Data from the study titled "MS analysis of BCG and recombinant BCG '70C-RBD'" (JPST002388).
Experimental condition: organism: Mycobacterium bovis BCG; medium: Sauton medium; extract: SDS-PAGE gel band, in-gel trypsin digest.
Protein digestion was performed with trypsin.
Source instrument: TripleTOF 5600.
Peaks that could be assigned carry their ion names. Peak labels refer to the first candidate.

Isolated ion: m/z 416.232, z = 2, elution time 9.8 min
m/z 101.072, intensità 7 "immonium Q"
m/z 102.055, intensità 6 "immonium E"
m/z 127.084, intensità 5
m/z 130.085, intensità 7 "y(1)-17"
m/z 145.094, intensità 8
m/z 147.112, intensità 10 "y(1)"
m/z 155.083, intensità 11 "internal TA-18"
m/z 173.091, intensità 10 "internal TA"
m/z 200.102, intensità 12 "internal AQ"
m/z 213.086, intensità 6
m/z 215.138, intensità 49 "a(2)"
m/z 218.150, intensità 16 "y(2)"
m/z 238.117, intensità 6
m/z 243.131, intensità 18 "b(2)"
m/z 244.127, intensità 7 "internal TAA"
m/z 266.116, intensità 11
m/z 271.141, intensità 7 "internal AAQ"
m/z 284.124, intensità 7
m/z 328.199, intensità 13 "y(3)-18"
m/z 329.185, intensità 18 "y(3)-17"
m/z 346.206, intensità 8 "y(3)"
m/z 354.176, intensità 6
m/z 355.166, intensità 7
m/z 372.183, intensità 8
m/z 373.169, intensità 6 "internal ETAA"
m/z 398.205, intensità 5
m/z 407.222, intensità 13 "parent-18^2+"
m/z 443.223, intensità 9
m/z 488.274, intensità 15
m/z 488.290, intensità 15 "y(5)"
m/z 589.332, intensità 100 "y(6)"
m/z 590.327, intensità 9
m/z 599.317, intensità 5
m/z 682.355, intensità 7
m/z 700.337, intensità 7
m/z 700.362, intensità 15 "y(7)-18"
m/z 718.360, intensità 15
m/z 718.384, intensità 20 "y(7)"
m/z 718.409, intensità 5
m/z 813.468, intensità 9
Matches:
- LETAAQAK (near certain)
PTMs: none
Matched intensity: 71%
Cleavages seen: 6 of 7